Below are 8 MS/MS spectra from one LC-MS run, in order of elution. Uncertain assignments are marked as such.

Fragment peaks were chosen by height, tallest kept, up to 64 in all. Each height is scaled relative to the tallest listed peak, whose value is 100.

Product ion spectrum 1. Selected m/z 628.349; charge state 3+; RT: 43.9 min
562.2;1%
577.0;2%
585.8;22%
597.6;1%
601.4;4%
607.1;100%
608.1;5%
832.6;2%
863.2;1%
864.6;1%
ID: (tmt)-NK(tmt)PTM(ox)M(ox)GAGEK(tmt) (prob. 60%)
Neutral mass: 1882.025 Da
Identified fragments: no ion series assigned

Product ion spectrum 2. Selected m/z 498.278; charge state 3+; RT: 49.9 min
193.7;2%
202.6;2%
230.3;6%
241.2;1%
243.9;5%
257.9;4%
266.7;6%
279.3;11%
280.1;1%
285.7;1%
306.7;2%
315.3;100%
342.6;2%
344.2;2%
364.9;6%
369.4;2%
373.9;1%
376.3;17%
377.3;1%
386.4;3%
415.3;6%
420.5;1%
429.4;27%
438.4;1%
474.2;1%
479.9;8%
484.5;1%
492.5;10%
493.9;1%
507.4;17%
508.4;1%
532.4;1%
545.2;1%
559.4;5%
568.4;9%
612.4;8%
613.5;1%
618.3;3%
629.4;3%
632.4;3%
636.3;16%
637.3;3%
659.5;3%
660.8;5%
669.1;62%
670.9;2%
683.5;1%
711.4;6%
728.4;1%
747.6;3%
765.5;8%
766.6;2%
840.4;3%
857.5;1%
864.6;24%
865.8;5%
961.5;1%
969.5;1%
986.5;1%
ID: (tmt)-RQDVEEMK(tmt) (prob. 99%)
Neutral mass: 1491.812 Da
Identified fragments: 315.3 [b3++], 429.4 [b5++], 864.6 [y5], 507.4 [y2], 376.3 [y1], 636.3 [y3], 492.5 [prec-H2O+++], 765.5 [y4], 612.4 [b3-NH3], 364.9 [b4++], 711.4 [b4-NH3], 559.4 [b7++], 257.9 [b2++], 618.3 [y3-H2O], 637.3 [y3 isotope], 386.4 [b1], 629.4 [b3], 766.6 [y4 isotope], 508.4 [y2 isotope], 377.3 [y1 isotope], 728.4 [b4], 613.5 [b3-NH3 isotope]

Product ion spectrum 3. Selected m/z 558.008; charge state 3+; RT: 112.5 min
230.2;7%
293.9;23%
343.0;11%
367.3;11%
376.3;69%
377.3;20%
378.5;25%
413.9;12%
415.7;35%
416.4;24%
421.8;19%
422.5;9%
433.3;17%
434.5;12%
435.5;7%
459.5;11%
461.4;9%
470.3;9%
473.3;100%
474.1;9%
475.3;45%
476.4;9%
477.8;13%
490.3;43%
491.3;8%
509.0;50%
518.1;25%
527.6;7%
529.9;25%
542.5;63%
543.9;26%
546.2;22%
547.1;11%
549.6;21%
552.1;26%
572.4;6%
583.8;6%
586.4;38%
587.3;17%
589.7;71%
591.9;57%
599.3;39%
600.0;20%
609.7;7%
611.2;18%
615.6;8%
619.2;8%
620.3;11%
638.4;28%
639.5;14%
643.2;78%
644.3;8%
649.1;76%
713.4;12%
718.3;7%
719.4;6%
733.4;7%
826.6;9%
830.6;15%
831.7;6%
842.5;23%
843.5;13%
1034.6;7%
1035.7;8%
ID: (tmt)-LIQELQEVNK(tmt) (prob. 95%)
Protein match: Cohesin complex subunit psm1 (PAPYR_10275, A0ABQ8UC22)
Neutral mass: 1671.002 Da
Identified fragments: 649.1 [b9++], 589.7 [y3], 376.3 [y1], 542.5 [b7++], 591.9 [b8++], 490.3 [y2], 552.1 [prec-H2O+++], 377.3 [y1 isotope], 477.8 [b6++], 413.9 [b5++], 713.4 [b4], 826.6 [b5], 491.3 [y2 isotope], 718.3 [y4], 572.4 [y3-NH3]

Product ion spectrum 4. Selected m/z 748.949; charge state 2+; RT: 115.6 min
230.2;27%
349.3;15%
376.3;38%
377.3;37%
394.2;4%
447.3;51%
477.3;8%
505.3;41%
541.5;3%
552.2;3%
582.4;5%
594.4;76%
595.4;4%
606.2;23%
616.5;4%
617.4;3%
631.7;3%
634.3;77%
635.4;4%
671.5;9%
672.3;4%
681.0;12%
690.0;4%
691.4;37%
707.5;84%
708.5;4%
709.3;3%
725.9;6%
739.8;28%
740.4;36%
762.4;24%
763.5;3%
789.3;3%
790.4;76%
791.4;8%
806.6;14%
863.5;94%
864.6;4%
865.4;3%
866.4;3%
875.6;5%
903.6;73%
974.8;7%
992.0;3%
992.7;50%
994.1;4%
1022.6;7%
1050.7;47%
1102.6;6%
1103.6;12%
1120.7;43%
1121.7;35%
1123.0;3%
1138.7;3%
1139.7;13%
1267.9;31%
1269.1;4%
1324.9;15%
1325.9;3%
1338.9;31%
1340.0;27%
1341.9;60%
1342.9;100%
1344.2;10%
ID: (tmt)-LYQGIVM(ox)AK(tmt) (prob. 40%); alternatively (tmt)-LYQGVIM(ox)AK(tmt) (prob. 30%)
Two adjacent residues could be the other way round.
Neutral mass: 1495.883 Da
Identified fragments (first sequence): 863.5 [y6], 634.3 [b3], 594.4 [y3], 903.6 [b6], 447.3 [y2], 1050.7 [b7], 376.3 [y1], 691.4 [b4], 740.4 [prec-H2O++], 806.6 [y5], 1103.6 [b8-H2O], 1022.6 [a7], 875.6 [a6], 595.4 [y3 isotope], 864.6 [y6 isotope], 616.5 [b3-H2O], 635.4 [b3 isotope]

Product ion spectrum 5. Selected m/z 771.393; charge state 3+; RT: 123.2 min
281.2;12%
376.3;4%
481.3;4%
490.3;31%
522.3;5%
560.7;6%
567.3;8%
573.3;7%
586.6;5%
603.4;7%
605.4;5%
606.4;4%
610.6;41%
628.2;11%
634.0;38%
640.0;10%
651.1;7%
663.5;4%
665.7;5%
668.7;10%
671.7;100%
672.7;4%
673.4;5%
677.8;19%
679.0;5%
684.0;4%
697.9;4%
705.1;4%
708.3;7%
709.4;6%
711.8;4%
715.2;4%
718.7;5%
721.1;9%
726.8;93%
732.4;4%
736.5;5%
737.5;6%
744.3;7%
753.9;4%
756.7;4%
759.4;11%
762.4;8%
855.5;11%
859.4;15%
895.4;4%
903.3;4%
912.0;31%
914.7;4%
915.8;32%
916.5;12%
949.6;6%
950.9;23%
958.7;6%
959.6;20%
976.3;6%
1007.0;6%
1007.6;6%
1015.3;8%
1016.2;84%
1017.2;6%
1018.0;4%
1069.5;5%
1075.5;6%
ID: (tmt)-ATYNDSGVTVVDEEIPFAR (prob. 80%)
Neutral mass: 2311.157 Da
Identified fragments: 726.8 [b12++], 610.6 [b10-H2O++], 912.0 [b15++], 490.3 [y4], 855.5 [b14++], 668.7 [b11++], 603.4 [y5], 1075.5 [y9], 732.4 [y6]

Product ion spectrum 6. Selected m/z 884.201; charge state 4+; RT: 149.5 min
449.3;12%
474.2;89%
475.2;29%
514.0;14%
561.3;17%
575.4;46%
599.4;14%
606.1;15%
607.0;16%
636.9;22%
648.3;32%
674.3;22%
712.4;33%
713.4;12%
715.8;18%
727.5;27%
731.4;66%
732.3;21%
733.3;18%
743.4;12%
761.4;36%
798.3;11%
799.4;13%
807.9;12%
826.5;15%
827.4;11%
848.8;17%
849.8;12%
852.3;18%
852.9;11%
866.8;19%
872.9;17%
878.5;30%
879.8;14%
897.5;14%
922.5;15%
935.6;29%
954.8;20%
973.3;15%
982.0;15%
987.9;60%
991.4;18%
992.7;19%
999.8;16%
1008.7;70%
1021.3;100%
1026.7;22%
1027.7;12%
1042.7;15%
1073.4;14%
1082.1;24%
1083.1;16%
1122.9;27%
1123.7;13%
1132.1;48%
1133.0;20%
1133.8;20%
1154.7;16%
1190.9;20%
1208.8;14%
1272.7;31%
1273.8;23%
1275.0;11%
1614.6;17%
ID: (tmt)-GAQLINAEQGGGQC(cam)TETAM(ox)VPAILFGVTPAMR (prob. 90%)
Neutral mass: 3532.775 Da
Identified fragments: 474.2 [y4], 1008.7 [b18++], 731.4 [y7], 575.4 [y5], 712.4 [b5], 1272.7 [y12], 878.5 [y8], 475.2 [y4 isotope], 1082.1 [b19++], 1273.8 [y12 isotope], 636.9 [y12++], 674.3 [y6], 732.3 [y7 isotope], 1133.8 [y21++], 991.4 [y9], 1154.7 [b9], 826.5 [b6], 922.5 [b16++], 599.4 [b4], 897.5 [b7], 879.8 [prec-H2O++++], 713.4 [b5 isotope]

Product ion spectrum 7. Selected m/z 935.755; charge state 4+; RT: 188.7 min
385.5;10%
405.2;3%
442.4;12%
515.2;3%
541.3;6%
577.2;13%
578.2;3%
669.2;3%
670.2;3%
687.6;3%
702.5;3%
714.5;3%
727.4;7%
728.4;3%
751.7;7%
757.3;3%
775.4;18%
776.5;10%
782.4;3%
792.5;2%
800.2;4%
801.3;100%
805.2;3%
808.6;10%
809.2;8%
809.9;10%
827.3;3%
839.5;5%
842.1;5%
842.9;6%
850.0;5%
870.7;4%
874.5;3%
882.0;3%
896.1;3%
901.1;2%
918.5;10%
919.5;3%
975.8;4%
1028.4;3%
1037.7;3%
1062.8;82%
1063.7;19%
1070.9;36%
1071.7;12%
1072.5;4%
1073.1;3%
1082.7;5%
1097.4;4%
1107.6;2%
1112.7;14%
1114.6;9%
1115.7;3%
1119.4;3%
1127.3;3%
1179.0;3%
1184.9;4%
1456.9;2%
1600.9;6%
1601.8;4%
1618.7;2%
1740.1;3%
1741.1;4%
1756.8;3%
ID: (tmt)-FSIPTPPIC(cam)MQVPPFM(ox)TPVDLVSTGIQVGPLR (prob. 90%)
Protein match: dihydropyrimidine dehydrogenase (NADP(+)) (PAPYR_2780, A0ABQ8UP25)
Neutral mass: 3738.991 Da
Identified fragments: 801.3 [b12++], 1070.9 [y20++], 775.4 [b5], 577.2 [b3], 442.4 [y4], 385.5 [y3], 776.5 [b5 isotope], 541.3 [y5], 1600.9 [b12], 1082.7 [b8], 839.5 [y8], 1601.8 [b12 isotope], 578.2 [b3 isotope], 782.4 [y7]

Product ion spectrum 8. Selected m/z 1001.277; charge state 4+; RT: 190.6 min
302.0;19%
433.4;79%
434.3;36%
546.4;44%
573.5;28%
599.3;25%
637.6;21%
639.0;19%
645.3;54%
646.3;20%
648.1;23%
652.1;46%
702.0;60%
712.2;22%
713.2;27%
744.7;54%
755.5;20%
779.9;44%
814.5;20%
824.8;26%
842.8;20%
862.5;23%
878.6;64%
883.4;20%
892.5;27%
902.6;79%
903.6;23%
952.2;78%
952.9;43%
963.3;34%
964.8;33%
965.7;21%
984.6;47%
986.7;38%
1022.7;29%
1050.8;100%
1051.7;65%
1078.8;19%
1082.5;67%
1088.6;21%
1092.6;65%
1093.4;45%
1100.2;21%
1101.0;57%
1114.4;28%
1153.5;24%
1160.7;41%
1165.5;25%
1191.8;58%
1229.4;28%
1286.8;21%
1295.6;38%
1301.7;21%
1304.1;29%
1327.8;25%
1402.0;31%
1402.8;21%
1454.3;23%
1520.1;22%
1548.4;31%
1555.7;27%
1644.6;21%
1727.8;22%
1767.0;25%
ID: (tmt)-GILDYTAEPIVSSDIVGC(cam)QASSIFDGLSTMVIGK(tmt) (prob. 90%)
Protein match: Glyceraldehyde-3-phosphate dehydrogenase (GAPDH3, A0SNX1)
Neutral mass: 4001.079 Da
Identified fragments: 1050.8 [y18++], 433.4 [y2], 1092.6 [b8], 645.3 [y4], 1093.4 [b8 isotope], 546.4 [y3], 963.3 [b7], 964.8 [y7], 1402.0 [b11], 1304.1 [b23++], 1555.7 [y28++], 892.5 [b6], 1454.3 [b26-H2O++], 1520.1 [y27++ or b27++], 965.7 [y7 isotope], 1100.2 [y19++], 755.5 [y12++], 842.8 [y14++], 646.3 [y4 isotope]

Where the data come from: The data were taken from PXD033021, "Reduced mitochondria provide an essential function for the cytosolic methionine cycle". The origin of the sample is Paratrimastix pyriformis. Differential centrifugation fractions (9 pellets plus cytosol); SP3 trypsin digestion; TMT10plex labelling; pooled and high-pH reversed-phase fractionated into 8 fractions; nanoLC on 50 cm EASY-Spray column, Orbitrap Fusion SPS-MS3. The sample: material: cells; tmt channels: differential centrifugation subcellular fractions (LOPIT). Digestion of the proteins employed trypsin. How were the spectra acquired? On Orbitrap Fusion, using CID. Fragment tolerance: 0.5 m/z.